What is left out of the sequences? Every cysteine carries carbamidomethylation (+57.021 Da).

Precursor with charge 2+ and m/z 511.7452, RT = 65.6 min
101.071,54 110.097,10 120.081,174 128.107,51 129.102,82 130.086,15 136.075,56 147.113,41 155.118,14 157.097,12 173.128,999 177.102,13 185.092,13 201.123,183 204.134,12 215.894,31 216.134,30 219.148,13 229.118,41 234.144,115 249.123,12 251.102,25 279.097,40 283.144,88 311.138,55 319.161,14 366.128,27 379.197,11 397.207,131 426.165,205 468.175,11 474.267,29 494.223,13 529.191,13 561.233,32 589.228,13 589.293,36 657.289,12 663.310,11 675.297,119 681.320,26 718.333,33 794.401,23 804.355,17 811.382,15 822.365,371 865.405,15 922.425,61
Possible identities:
#1 TVFYDYSK (prob. 98%)
Share of listed intensity explained: 83% | Cleavages seen: 5 of 7 | Residues whose order the peaks leave open: T1-V2, Y4-D5
Peak assignments: 120.081 -> immonium F | 129.102 -> y1-H2O | 130.086 -> y1-NH3 | 136.075 -> immonium Y | 147.113 -> y1 | 173.128 -> a2 | 201.123 -> b2 | 216.134 -> y2-H2O | 234.144 -> y2 | 251.102 -> int. YS | 279.097 -> int. YD | 283.144 -> int. FY-CO | 311.138 -> int. FY | 366.128 -> int. DYS | 379.197 -> y3-H2O | 397.207 -> y3 | 426.165 -> int. FYD | 494.223 -> y4-H2O | 529.191 -> int. YDYS | 589.228 -> int. FYDY | 657.289 -> y5-H2O | 675.297 -> y5 | 804.355 -> y6-H2O | 822.365 -> y6

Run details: Recorded for this sample: organism: microbial mat metagenome (Epsilon- and Gammaproteobacteria); material: filamentous microbial biofilm; setting: shallow-water marine gas vent, about 3 m depth; extract: total protein, Laemmli buffer and urea, in-gel trypsin digest; method: label-free nanoLC-MS/MS, C18, Q Exactive HF, data-dependent acquisition. Proteolysis: trypsin.